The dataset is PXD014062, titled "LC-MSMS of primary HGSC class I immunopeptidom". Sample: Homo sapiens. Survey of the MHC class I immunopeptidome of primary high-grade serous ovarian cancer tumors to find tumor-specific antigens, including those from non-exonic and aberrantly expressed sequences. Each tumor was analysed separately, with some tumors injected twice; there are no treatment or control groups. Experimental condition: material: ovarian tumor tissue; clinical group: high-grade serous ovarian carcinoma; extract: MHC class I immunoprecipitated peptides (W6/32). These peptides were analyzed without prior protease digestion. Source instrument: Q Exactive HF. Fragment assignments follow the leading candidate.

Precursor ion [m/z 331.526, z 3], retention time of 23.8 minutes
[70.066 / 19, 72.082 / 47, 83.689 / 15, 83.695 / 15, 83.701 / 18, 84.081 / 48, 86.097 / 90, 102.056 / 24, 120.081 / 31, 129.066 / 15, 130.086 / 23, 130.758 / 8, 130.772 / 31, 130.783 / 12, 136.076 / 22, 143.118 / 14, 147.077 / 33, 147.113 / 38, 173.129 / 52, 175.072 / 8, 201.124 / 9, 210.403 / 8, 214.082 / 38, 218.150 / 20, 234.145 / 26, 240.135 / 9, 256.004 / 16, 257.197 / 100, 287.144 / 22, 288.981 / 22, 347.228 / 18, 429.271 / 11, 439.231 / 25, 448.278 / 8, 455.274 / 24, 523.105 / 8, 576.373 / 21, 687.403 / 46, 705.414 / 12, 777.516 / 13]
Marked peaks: y1 +K 147.11; y2 +S 234.15; y3 +I 347.23; y4 +T 448.28; y5 +K 576.37; y6 +E 705.41; b2 +SS 175.07; y1-NH3 130.09; y6-H2O 687.40; a2 147.08; K-NH3 immonium 84.08; L/I immonium 86.10; E immonium 102.06
Shortlist: {"SSIEKTISK": "confident"}
Modifications: none | Theoretical neutral mass: 991.5550 Da | Explained intensity: 39% | Cleavages seen: 7 of 8 | Residues the ladder does not order: none